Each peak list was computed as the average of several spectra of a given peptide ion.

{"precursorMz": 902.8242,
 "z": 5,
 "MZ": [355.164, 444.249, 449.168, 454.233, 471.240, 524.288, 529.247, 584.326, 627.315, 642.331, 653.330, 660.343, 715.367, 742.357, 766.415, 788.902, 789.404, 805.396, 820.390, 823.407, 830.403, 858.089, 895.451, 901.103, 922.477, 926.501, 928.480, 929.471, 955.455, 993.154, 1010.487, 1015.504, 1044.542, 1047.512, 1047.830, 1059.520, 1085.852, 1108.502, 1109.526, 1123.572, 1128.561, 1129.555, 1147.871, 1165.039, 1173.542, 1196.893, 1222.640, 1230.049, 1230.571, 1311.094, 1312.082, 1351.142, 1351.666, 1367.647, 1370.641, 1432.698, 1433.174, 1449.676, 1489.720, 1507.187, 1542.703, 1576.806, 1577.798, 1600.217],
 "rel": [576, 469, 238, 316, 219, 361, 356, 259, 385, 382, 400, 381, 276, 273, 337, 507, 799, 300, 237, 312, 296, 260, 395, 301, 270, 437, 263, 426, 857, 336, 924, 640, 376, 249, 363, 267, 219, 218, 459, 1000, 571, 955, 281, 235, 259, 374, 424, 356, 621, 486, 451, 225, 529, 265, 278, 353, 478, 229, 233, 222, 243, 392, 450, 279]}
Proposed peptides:
1. SLASMGIYVFDADYLYELLEEDDRDENSSHDFGKDLIPK: 0.90
PTMs: none
Formula: C200H297N47O70S
Monoisotopic mass: 4509.0846 Da
Protein: Glucose-1-phosphate adenylyltransferase (glgC, P0A6V1)
Order not fixed by the main ion series: S1-I7, E20-D23, R24-K39
Explained peaks: 449.168 int FDAD, 529.247 b6-H2O+, 642.331 b7-H2O+, 660.343 b7+, 805.396 b8-H2O+, 820.390 y21+++, 823.407 b8+, 858.089 y22+++, 901.103 y23+++, 922.477 b9+, 929.471 y16++, 955.455 y24+++, 993.154 y25+++, 1047.512 y26+++, 1047.830 y26+++ 13C, 1085.852 y27+++, 1109.526 y28+++, 1147.871 y29+++, 1165.039 y20-NH3++, 1173.542 y20++, 1196.893 y30+++, 1351.142 y23++, 1351.666 y23++ 13C, 1370.641 b13+, 1432.698 y24++

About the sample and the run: Sample source (organism): Escherichia coli. Fragmentation = HCD.